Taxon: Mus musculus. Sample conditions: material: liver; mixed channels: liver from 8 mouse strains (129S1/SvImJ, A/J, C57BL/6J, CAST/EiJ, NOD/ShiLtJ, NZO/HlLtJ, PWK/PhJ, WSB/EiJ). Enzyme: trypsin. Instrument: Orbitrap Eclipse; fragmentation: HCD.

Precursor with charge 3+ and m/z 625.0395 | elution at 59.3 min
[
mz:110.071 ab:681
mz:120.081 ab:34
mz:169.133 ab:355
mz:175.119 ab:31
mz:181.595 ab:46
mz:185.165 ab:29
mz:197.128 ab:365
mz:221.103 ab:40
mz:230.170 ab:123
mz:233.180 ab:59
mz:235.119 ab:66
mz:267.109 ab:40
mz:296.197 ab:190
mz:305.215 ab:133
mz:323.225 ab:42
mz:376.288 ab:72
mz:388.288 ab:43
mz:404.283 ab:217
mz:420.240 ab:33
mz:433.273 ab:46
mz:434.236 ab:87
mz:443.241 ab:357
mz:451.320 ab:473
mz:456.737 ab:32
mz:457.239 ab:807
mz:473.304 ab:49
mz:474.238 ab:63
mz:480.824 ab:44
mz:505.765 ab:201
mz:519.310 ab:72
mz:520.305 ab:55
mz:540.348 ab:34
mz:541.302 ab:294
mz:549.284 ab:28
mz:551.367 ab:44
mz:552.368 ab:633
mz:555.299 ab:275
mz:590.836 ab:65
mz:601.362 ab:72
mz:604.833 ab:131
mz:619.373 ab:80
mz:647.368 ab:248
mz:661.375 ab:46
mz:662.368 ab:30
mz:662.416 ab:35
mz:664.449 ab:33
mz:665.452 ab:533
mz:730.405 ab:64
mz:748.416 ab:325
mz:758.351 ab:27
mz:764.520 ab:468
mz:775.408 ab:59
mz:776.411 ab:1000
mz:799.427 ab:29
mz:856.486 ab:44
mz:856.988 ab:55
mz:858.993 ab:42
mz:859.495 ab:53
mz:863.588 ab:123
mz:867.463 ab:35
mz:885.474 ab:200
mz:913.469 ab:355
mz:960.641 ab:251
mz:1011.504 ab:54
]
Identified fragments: 451.320 = y1, 552.368 = y2, 665.452 = y3, 764.520 = y4, 863.588 = y5, 960.641 = y6, 480.824 = y6²⁺, 404.283 = b1, 519.310 = b2, 647.368 = b3, 776.411 = b4, 913.469 = b5, 457.239 = b5²⁺, 505.765 = b6²⁺, 555.299 = b7²⁺, 604.833 = b8²⁺, 661.375 = b9²⁺, 540.348 = y7-H2O²⁺, 376.288 = a1, 748.416 = a4, 885.474 = a5, 169.133 = internal PV-CO, 197.128 = internal PV, 235.119 = internal HP, 267.109 = internal EH, 296.197 = internal PVV, 110.071 = imm H, 305.215 = tag ion
Best candidate: (+304.21)-VS(+27.99)QEHPVVLTK(+304.21), probability 80%
Measured neutral mass: 1872.097 Da